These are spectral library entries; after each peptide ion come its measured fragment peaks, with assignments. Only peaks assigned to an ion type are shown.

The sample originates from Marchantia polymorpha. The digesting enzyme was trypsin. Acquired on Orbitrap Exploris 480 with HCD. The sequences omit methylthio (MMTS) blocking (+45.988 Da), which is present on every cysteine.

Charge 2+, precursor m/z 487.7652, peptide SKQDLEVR
158.09; 3 [y1-NH3+]
175.12; 17 [y1+]
198.12; 9 [b2-H2O+]
199.11; 6 [b2-NH3+]
216.13; 28 [b2+]
244.09; 3 [int. QD]
257.16; 5 [y2-NH3+]
274.19; 28 [y2+]
326.18; 4 [b3-H2O+]
344.19; 8 [b3+]
371.20; 6 [y6-H2O++]
403.23; 8 [y3+]
435.74; 3 [y7-NH3++]
444.25; 12 [y7++]
516.31; 30 [y4+]
614.31; 3 [y5-NH3+]
631.34; 49 [y5+]
741.39; 9 [y6-H2O+]
742.37; 24 [y6-NH3+]
759.40; 100 [y6+]
ID confidence: near certain, 99%

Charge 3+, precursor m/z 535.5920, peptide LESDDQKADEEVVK
129.10; 68 [y1-H2O+]
130.09; 37 [y1-NH3+]
147.11; 73 [y1+]
203.07; 18 [int. SD]
215.14; 100 [a2+]
243.13; 33 [b2+]
246.18; 46 [y2+]
318.09; 11 [int. SDD]
345.25; 12 [y3+]
445.15; 10 [int. ADEE]
474.29; 11 [y4+]
514.28; 15 [y9-H2O++]
514.77; 19 [y9-NH3++]
580.79; 14 [y10++]
603.33; 13 [y5+]
638.31; 11 [y11++]
681.82; 55 [y12++]
718.36; 14 [y6+]
737.34; 18 [y13-H2O++]
746.34; 28 [y13++]
789.40; 52 [y7+]
917.49; 25 [y8+]
ID confidence: near certain, 99%

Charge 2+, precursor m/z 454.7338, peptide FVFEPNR
120.08; 100 [F immonium]
158.09; 1 [y1-NH3+]
175.12; 10 [y1+]
212.10; 3 [int. PN]
219.15; 63 [a2+]
247.14; 14 [b2+]
249.12; 7 [int. FE-CO]
272.14; 4 [y2-NH3+]
277.12; 4 [int. FE]
289.16; 1 [y2+]
368.20; 1 [y3-H2O+]
369.19; 16 [y3-NH3+]
386.21; 43 [y3+]
497.25; 3 [y4-H2O+]
515.26; 12 [y4+]
644.32; 1 [y5-H2O+]
645.30; 3 [y5-NH3+]
662.32; 88 [y5+]
761.39; 10 [y6+]
ID confidence: near certain, 99%

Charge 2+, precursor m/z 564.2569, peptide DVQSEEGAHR
175.12; 29 [y1+]
187.11; 100 [a2+]
198.09; 8 [int. QS-H2O]
215.10; 24 [b2+]
216.10; 6 [int. QS]
312.18; 8 [y2+]
343.16; 10 [b3+]
440.23; 26 [y4+]
448.20; 34 [y8-H2O++]
448.70; 22 [y8-NH3++]
457.21; 7 [y8++]
569.28; 24 [y5+]
680.31; 7 [y6-H2O+]
698.32; 16 [y6+]
785.35; 92 [y7+]
896.39; 23 [y8-NH3+]
913.41; 43 [y8+]
ID confidence: near certain, 99%

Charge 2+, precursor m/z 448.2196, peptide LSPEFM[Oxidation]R
120.08; 8 [F immonium]
157.10; 6 [int. SP-CO]
173.13; 51 [a2+]
175.12; 16 [y1+]
185.09; 4 [int. SP]
199.11; 24 [int. PE-CO]
201.12; 29 [b2+]
227.10; 25 [int. PE]
316.16; 60 [y5-CH4SO++]
322.15; 5 [y2+]
339.16; 6 [y5-H2O++]
348.16; 100 [y5++]
405.22; 33 [y3-CH4SO+]
469.22; 41 [y3+]
534.27; 41 [y4-CH4SO+]
580.25; 6 [y4-H2O+]
598.26; 58 [y4+]
631.32; 97 [y5-CH4SO+]
695.32; 41 [y5+]
718.35; 14 [y6-CH4SO+]
782.35; 6 [y6+]
ID confidence: near certain, 99%

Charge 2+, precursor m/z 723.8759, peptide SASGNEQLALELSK
129.10; 43 [y1-H2O+]
131.08; 74 [a2+]
147.11; 47 [y1+]
159.08; 74 [b2+]
234.14; 100 [y2+]
347.23; 43 [y3+]
476.27; 40 [y4+]
589.35; 42 [y5+]
660.39; 77 [y6+]
773.48; 78 [y7+]
884.51; 27 [y8-NH3+]
901.54; 33 [y8+]
1030.58; 32 [y9+]
ID confidence: near certain, 99%